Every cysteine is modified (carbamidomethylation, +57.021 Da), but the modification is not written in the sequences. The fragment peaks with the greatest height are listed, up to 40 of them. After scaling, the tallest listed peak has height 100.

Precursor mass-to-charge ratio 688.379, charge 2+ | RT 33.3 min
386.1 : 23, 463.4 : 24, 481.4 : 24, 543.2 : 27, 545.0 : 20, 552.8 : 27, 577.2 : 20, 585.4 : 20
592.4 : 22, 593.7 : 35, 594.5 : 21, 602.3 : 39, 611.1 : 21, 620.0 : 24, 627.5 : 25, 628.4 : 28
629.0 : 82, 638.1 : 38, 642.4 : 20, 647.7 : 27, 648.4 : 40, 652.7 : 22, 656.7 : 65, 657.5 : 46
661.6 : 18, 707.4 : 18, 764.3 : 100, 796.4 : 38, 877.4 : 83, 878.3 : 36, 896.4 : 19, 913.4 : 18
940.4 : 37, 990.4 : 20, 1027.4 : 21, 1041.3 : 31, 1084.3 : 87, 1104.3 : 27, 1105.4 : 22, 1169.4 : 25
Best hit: ATVNLLGDEKKST
ID confidence: high
Modified residues: none
Calculated monoisotopic mass: 1374.7355 Da
Bond coverage: 12 of 12
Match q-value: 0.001
Source protein: Receptor expression-enhancing protein (Reep5, G3X8R0)
Location: 177-189
Organism: Mus musculus
Ion assignments: b4 (386.1); y4 (463.4); b5-H2O (481.4); y10 2+ (552.8); b11 2+ (585.4); y5 (592.4); y11 2+ (602.3); b12 2+ (629.0); y12 2+ (652.7); y6 (707.4); y7 (764.3); y8 (877.4); y8 isotope (878.3); b9-NH3 (896.4); b9 (913.4); y9 (990.4); b10 (1041.3); y10 (1104.3); y10 isotope (1105.4); b11 (1169.4)

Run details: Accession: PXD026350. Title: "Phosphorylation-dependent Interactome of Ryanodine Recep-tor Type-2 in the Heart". Sample origin: Mus musculus. Sample conditions: material: heart ventricle lysate. Cleavage enzyme: trypsin. Instrument: LTQ Orbitrap Discovery, CID. Fragments were measured at unit resolution, so match them within 0.5 m/z.